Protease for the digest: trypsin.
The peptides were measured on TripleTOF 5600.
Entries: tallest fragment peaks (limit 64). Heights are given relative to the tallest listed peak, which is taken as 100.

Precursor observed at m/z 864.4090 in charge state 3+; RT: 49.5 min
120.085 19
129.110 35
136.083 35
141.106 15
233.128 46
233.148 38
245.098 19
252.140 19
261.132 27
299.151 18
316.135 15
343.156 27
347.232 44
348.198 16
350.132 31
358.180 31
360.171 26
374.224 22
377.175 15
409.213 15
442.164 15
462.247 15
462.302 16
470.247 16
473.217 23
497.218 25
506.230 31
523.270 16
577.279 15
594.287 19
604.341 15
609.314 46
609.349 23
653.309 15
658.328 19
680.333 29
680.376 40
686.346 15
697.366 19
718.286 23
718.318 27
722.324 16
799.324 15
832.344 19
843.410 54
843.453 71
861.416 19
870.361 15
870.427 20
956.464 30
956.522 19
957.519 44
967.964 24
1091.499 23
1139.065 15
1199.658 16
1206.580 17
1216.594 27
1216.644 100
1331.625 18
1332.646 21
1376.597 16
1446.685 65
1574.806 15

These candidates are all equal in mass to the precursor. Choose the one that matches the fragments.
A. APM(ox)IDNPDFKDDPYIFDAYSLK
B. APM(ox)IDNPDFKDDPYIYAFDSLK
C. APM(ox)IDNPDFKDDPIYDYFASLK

B: APM(ox)IDNPDFKDDPYIYAFDSLK. Totals of matched b and y ions: 10 for A, 14 for B and 9 for C.

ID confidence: 0.99
Peak identities: 141.106 -> a2, 252.140 -> b3-CH4SO, 316.135 -> b3, 347.232 -> y3, 348.198 -> int. IYA, 350.132 -> int. FDS, 358.180 -> int. PM(ox)I, 442.164 -> int. DNPD, 462.247 -> y4, 470.247 -> y8-NH3++, 506.230 -> int. DFKD, 594.287 -> b6-CH4SO, 609.314 -> y5, 680.376 -> y6, 718.318 -> int. PDFKDD, 843.410 -> y7, 861.416 -> y14++, 870.361 -> b8, 956.464 -> b16++, 956.522 -> y8, 1216.644 -> y10, 1331.625 -> y11, 1332.646 -> y11 isotope, 1446.685 -> y12, 1574.806 -> y13